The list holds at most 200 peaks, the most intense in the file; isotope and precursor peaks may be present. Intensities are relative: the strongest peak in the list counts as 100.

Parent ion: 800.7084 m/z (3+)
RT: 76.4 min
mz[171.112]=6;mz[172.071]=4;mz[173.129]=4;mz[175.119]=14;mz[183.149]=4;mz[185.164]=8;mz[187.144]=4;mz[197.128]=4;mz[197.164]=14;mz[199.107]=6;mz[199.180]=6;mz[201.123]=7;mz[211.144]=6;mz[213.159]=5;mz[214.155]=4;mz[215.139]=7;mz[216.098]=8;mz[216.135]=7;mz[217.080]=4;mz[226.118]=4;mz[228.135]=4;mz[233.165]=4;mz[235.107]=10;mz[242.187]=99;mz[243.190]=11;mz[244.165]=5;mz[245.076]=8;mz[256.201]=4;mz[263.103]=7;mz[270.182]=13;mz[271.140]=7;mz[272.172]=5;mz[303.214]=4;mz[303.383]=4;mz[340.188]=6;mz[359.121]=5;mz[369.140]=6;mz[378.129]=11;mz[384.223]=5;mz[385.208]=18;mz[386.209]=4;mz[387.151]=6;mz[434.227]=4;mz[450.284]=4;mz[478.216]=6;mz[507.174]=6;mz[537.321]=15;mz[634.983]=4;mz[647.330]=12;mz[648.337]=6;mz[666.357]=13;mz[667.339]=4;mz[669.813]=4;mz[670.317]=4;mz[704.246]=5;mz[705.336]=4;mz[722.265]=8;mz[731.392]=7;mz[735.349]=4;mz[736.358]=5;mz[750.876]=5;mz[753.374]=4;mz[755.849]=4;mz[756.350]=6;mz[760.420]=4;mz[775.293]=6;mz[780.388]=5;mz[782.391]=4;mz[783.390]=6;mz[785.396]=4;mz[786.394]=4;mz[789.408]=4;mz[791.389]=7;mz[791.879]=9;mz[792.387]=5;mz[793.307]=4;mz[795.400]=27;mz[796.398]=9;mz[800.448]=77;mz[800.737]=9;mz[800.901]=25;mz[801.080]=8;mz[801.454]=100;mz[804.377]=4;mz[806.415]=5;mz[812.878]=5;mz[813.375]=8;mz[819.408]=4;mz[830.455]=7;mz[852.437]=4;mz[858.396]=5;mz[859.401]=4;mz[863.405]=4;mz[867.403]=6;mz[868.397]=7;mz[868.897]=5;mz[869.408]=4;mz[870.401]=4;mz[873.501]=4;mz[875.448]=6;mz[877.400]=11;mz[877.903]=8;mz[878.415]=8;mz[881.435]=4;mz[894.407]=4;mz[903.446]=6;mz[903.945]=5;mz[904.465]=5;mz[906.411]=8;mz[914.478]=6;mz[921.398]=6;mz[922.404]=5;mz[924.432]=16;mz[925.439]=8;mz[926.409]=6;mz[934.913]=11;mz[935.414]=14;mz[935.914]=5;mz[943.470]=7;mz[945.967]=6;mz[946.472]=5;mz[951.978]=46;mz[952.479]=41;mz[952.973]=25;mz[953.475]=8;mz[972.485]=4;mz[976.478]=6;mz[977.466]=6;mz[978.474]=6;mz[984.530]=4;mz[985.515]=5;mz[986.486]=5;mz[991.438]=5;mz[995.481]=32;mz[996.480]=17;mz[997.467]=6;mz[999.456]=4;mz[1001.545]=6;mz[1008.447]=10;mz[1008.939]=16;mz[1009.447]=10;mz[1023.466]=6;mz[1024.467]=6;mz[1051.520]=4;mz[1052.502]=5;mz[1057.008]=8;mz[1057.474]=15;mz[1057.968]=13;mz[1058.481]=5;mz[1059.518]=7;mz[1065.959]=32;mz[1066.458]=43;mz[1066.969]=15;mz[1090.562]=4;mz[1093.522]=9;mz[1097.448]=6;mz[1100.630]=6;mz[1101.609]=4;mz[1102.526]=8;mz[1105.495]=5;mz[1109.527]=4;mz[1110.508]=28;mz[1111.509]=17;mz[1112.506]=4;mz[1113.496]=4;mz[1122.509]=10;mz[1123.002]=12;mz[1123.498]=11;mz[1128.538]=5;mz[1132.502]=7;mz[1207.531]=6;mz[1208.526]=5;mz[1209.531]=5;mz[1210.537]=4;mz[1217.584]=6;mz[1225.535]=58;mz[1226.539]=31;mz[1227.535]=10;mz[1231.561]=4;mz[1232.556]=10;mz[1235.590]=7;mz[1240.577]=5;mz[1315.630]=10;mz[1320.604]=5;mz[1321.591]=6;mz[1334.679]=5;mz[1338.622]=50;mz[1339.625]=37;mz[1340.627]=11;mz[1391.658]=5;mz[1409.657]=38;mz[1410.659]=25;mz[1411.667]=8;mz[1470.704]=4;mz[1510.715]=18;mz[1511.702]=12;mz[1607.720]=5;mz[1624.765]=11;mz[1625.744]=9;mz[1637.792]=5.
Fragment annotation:
303.214	y2
450.284	y3
537.321	y4
666.357	y5
795.400	y6
995.481	y8
1110.508	y9
1225.535	y10
1338.622	y11
669.813	y11^2
1409.657	y12
705.336	y12^2
1510.715	y13
755.849	y13^2
812.878	y14^2
877.400	y15^2
934.913	y16^2
1008.447	y17^2
1065.959	y18^2
1122.509	y19^2
270.182	b2
385.208	b3
991.438	b8
977.466	y8-H2O
1207.531	y10-H2O
1320.604	y11-H2O
1321.591	y11-NH3
1391.658	y12-H2O
1607.720	y14-NH3
868.397	y15-H2O^2
242.187	a2
216.098	int NT
217.080	int ES
235.107	int SF
245.076	int DE
263.103	int DF
359.121	int DEN
378.129	int DFD
507.174	int DFDE
243.190	a2 M+1
386.209	b3 M+1
670.317	y11^2 M+1
756.350	y13^2 M+1
796.398	y6 M+1
813.375	y14^2 M+1
868.897	y15-H2O^2 M+1
877.903	y15^2 M+1
935.414	y16^2 M+1
935.914	y16^2 M+2
978.474	y8-H2O M+1
996.480	y8 M+1
1066.458	y18^2 M+1
1066.969	y18^2 M+2
1111.509	y9 M+1
1112.506	y9 M+2
1123.002	y19^2 M+1
1123.498	y19^2 M+2
1208.526	y10-H2O M+1
1209.531	y10-H2O M+2
1210.537	y10-H2O M+3
1226.539	y10 M+1
1227.535	y10 M+2
1339.625	y11 M+1
1340.627	y11 M+2
1410.659	y12 M+1
1411.667	y12 M+2
Potential peptides: {"[Carbamidomethyl]-VIDFDENTALDDAEEESFRK": "80%", "other": "20%"}
Neutral mass: 2399.103 Da

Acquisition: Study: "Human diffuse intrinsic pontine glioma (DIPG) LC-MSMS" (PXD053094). Sampled organism(s): Homo sapiens. Experimental condition: material: anti-Flag immunoprecipitate from whole-cell lysate; extract: Flag affinity pull-down, SDS-PAGE gel bands. Digested with trypsin. The instrument in this experiment was Q Exactive HF; ions were fragmented by HCD.